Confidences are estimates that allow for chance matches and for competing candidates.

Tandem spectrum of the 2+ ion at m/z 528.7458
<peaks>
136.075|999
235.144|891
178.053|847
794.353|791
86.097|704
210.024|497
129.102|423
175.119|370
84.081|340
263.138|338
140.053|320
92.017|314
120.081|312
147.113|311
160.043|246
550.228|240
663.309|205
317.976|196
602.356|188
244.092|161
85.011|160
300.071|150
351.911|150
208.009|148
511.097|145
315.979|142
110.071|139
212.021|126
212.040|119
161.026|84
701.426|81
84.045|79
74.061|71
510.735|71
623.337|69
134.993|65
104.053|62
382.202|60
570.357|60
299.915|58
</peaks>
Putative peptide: YVMLEMDR, near certain
Formula: C45H73N11O14S2; Monoisotopic mass: 1055.4780 Da; Mass error: -0.9 ppm; Bonds covered: 4 of 7; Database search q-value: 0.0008; Precursor neutral mass: 1055.477 Da
Fragment ions:
immonium E-H2O	84.045
immonium L/I	86.097
immonium M	104.053
immonium Y	136.075
y1	175.119
a2	235.144
b2	263.138
y4	550.228
y5	663.309
y6	794.353

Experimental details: Source organism: Arabidopsis thaliana. Recorded for this sample: strain: Col-0; material: flower buds. Peptides were generated by digestion with trypsin. Note that the instrument was Q Exactive.